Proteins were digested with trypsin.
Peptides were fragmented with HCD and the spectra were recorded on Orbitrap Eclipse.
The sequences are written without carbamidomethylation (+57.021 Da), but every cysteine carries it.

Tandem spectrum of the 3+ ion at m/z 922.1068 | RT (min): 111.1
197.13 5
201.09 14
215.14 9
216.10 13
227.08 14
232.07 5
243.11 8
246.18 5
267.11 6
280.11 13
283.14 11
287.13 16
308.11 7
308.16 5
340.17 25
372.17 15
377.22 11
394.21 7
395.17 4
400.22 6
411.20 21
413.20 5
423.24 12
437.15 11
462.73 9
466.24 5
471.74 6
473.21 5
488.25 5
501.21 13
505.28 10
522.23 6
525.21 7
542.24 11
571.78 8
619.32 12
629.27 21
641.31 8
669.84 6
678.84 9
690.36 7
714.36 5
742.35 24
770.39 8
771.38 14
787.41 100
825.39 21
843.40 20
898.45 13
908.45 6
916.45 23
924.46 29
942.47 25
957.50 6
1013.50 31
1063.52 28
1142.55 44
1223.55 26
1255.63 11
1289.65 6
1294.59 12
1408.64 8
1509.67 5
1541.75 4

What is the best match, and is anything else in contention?
- AYHEQLTVAEITNACFEPANQMVK, high, 99%

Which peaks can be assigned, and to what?
y2 246.18, y3 377.22, y4 505.28, y5 619.32, y6 690.36, y7 787.41, y7 2+ 394.21, y8 916.45, y9 1063.52, y10 1223.55, y11 1294.59, y12 1408.64, y13 1509.67, b3 372.17, b4 501.21, b5 629.27, b6 742.35, b7 843.40, b8 942.47, b8 2+ 471.74, b9 1013.50, b10 1142.55, b10 2+ 571.78, b11 1255.63, b12 2+ 678.84, b14 1541.75, b14 2+ 771.38, y4-NH3 488.25, y7-NH3 770.39, y8-H2O 898.45, b7-H2O 825.39, b7-H2O 2+ 413.20, b8-H2O 924.46, b8-H2O 2+ 462.73, b12-H2O 2+ 669.84, a4 473.21, a6 714.36, int. LT-H2O 197.13, int. AE 201.09, int. LT 215.14, int. TN 216.10, int. AC 232.07, int. NQ 243.11, int. HE 267.11, int. CF-CO 280.11, int. PAN 283.14, int. TNA 287.13, int. CF 308.11, int. HEQ 395.17, int. ITNA 400.22, int. PANQ 411.20, int. CFE 437.15, int. PANQM 542.24, int. PANQMV 641.31

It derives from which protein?
Tubulin alpha-1C chain (TUBA1C, Q9BQE3, Homo sapiens), residues 281 to 304.

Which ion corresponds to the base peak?
The signal at m/z 787.41 is annotated y7: the last 7 residues (PANQMVK), charge 1+.

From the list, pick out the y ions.
y2, y3, y4, y5, y6, y7, y8, y9, y10, y11, y12 and y13.

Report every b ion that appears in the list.
b3, b4, b5, b6, b7, b8, b9, b10, b11, b12 and b14.